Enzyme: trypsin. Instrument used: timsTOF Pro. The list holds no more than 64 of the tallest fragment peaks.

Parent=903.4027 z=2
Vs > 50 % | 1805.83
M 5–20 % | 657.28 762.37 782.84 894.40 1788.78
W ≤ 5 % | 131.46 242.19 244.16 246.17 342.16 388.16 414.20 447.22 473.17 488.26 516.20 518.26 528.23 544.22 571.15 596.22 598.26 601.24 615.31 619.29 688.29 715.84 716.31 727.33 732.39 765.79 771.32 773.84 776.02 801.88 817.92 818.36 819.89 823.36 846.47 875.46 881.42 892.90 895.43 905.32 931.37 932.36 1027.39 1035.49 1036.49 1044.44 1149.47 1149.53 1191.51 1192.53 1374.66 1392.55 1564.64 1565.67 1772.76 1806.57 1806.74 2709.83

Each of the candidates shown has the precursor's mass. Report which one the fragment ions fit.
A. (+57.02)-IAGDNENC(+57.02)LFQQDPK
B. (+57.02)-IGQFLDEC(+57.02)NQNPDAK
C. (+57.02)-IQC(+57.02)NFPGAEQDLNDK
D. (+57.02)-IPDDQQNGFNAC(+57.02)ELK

Answer: A, (+57.02)-IAGDNENC(+57.02)LFQQDPK. Matched b and y ions: 17 for A, 1 for B, 1 for C and 2 for D.

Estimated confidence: 90%
Peaks accounted for: 782.84 y13++, 894.40 prec-H2O++, 762.37 y6, 657.28 b6, 414.20 b4, 528.23 b5, 771.32 b7, 1149.53 y9, 1036.49 y8 isotope, 875.46 y7, 518.26 y8++, 615.31 y5, 1564.64 y13, 1035.49 y8, 818.36 y14++, 1044.44 b9, 388.16 internal NC(+57.02)L, 931.37 b8, 244.16 y2, 773.84 y13-H2O++, 342.16 y3-NH3, 688.29 y11-NH3++, 1191.51 b10